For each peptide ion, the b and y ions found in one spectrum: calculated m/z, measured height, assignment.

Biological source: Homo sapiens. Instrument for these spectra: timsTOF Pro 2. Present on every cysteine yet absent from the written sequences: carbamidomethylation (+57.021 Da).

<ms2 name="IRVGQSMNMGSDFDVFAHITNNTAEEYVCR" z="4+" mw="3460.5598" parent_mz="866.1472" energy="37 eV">
<Mz>270.192 335.150 369.261 428.187 434.218 443.732 463.705 509.252 514.229 537.763 554.341 581.279 597.281 638.792 641.373 678.796 726.324 769.840 772.413 803.868 819.374 839.386 855.367 886.456 892.908 912.920 926.404 962.455 1017.497 1019.968 1027.451 1053.498 1074.518 1093.502 1104.022 1141.494 1151.016 1161.044 1161.550 1194.532 1218.065 1223.042 1255.537 1268.589 1276.577 1288.563 1304.108 1345.584 1356.585 1368.629 1469.669 1514.682 1637.741 1677.765</Mz>
<abundance>10 37 27 16 62 47 58 39 16 80 100 55 85 18 56 27 70 20 32 62 20 50 82 92 49 24 26 19 29 32 8 33 32 30 24 50 15 27 51 34 28 30 35 17 29 59 39 16 38 7 39 25 15 7</abundance>
<ion>"b2" "y2" "b3" "y6(2+)" "y3" "b8(2+)" "y7(2+)" "b9(2+)" "y8(2+)" "b10(2+)" "b5" "b11(2+)" "y4" "b12(2+)" "b6" "y11(2+)" "y5" "b14(2+)" "b7" "y13(2+)" "b15(2+)" "y14(2+)" "y6" "b8" "b16(2+)" "y15(2+)" "y7" "y16(2+)" "b9" "y17(2+)" "y8" "b19(2+)" "b10" "y18(2+)" "b20(2+)" "y9" "y19(2+)" "b21(2+)" "b11" "y20(2+)" "b22(2+)" "y21(2+)" "y10" "b23(2+)" "b12" "y22(2+)" "b24(2+)" "y23(2+)" "y11" "b25(2+)" "y12" "b27(2+)" "b15" "y14"</ion>
</ms2>

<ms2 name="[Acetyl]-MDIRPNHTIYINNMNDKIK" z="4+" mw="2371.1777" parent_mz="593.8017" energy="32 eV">
<Mz>388.292 453.716 503.319 504.240 558.270 560.782 617.362 642.314 683.363 748.402 755.877 976.488 1007.473</Mz>
<abundance>43 20 10 100 20 27 14 25 35 34 72 11 25</abundance>
<ion>"y3" "b7(2+)" "y4" "b8(2+)" "b4" "b9(2+)" "y5" "b10(2+)" "y11(2+)" "y6" "b12(2+)" "y8" "b8"</ion>
</ms2>

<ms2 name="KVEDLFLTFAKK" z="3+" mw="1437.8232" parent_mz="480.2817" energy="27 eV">
<Mz>275.208 346.245 357.213 472.240 493.313 585.324 594.361 606.337 707.445 732.393 946.524 1082.625</Mz>
<abundance>100 62 49 38 81 67 72 61 26 49 30 24</abundance>
<ion>"y2" "y3" "b3" "b4" "y4" "b5" "y5" "y10(2+)" "y6" "b6" "b8" "y9"</ion>
</ms2>

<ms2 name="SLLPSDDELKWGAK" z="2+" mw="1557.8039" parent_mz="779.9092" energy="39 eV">
<Mz>201.123 314.207 461.251 589.346 946.499 1148.558 1245.611</Mz>
<abundance>71 79 91 35 97 71 100</abundance>
<ion>"b2" "b3" "y4" "y5" "y8" "y10" "y11"</ion>
</ms2>

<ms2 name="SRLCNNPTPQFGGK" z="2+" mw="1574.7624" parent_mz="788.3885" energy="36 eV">
<Mz>204.134 261.156 408.224 631.298 633.336 734.383 745.341 831.436 943.441 1040.494 1168.553 1315.621 1429.664</Mz>
<abundance>47 50 99 14 83 74 32 51 90 100 61 14 14</abundance>
<ion>"y2" "y3" "y4" "b5" "y6" "y7" "b6" "y8" "b8" "b9" "b10" "b11" "b13"</ion>
</ms2>